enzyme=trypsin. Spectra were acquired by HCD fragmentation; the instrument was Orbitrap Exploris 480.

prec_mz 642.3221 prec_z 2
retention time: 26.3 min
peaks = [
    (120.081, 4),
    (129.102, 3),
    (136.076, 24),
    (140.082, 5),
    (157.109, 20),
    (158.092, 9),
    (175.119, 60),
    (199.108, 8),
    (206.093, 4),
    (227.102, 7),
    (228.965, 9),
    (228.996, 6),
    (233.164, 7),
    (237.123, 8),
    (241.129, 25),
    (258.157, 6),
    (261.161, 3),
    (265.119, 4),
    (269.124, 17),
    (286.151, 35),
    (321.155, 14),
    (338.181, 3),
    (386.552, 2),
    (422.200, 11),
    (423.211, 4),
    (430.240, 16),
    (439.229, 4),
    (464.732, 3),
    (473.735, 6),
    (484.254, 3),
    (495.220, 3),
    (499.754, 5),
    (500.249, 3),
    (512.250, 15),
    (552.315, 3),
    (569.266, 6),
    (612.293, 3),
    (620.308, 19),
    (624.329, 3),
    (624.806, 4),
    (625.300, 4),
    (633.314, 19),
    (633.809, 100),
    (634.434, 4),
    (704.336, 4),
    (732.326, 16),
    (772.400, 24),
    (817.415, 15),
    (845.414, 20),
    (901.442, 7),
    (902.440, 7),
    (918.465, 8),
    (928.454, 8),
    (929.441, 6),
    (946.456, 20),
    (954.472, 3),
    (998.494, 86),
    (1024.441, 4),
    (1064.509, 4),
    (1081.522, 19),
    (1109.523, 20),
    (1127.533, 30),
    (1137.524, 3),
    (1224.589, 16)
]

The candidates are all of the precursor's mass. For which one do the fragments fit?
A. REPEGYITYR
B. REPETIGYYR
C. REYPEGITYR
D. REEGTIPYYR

It is A, REPEGYITYR. b and y ions matched to peaks: 18 for A, 12 for B, 14 for C and 9 for D.

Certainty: 99%
Matched peaks:
- 136.076: imm Y
- 157.109: y1-H2O
- 158.092: y1-NH3
- 175.119: y1
- 199.108: int EP-CO
- 227.102: int EP
- 237.123: int TY-CO
- 258.157: a2
- 265.119: int TY
- 269.124: b2-NH3
- 286.151: b2
- 321.155: y2-NH3
- 338.181: y2
- 422.200: y3-NH3
- 423.211: b7++
- 439.229: y3
- 464.732: b8-H2O++
- 473.735: b8++
- 484.254: a4
- 495.220: b4-NH3
- 499.754: y8++
- 512.250: b4
- 552.315: y4
- 569.266: b5
- 633.314: precursor-H2O++
- 633.809: precursor-NH3++
- 704.336: a6
- 732.326: b6
- 772.400: y6
- 817.415: a7
- 845.414: b7
- 901.442: y7
- 902.440: y7 13C
- 918.465: a8
- 928.454: b8-H2O
- 929.441: b8-NH3
- 946.456: b8
- 998.494: y8
- 1109.523: b9
- 1127.533: y9